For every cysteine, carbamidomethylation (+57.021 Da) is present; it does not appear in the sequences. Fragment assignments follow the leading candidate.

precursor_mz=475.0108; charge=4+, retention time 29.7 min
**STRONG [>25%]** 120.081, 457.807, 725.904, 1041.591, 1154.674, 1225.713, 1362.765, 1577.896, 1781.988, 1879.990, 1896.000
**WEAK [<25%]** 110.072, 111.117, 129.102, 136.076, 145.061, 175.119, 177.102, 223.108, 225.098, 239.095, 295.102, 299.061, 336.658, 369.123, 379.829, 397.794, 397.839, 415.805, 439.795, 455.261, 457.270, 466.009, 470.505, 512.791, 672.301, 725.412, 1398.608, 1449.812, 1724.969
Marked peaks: 470.505 = prec-H2O++++ | 725.412 = b13++ | 1449.812 = b13 | 1577.896 = b14 | 1724.969 = b15 | 1781.988 = b16
Call: DNDIALVRLKDPVKM(+15.99)GP - 0.35

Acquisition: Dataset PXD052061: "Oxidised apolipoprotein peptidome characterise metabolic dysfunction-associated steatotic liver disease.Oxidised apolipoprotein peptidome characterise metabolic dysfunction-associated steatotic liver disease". The sample was prepared from Homo sapiens. Serum from patients with biopsy-confirmed metabolic dysfunction-associated steatotic liver disease (MASLD) and matched healthy controls was profiled by untargeted low molecular weight proteomics and peptidomics. The goal was to find circulating peptides, especially oxidised apolipoprotein fragments, that distinguish MASLD from controls and relate to disease stage and metabolic features. Sample conditions: material: serum. Take into account that no protease digestion was applied to these peptides. Acquisition was done on Q Exactive.